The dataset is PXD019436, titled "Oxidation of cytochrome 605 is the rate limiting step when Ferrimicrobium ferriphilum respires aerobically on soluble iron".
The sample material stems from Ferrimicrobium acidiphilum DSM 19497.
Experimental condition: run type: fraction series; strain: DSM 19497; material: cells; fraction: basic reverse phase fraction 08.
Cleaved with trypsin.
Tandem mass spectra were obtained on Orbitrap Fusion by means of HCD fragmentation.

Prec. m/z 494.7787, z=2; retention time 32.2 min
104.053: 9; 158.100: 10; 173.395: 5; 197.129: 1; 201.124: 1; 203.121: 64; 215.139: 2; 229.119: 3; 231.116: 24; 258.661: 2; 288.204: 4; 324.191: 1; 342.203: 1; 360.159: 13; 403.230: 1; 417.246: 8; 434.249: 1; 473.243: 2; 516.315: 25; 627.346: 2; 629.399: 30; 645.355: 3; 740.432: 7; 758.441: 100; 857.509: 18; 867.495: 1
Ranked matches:
#1 MVEIVERL | 99%
Molecular formula: C43H77N11O13S | Calculated monoisotopic mass: 987.5423 Da | Cleavages seen: 6 of 7 | Protein's organism: Ferrimicrobium acidiphilum | Neutral mass: 987.543 Da
Fragment assignments:
y2: 288.204
y3: 417.246
y4: 516.315
y4 2+: 258.661
y5: 629.399
y6: 758.441
y7: 857.509
b2: 231.116
b3: 360.159
b4: 473.243
y6-H2O: 740.432
a2: 203.121
internal VE-CO: 201.124
internal VE: 229.119
internal VEI-H2O: 324.191
internal VEI: 342.203
imm. M: 104.053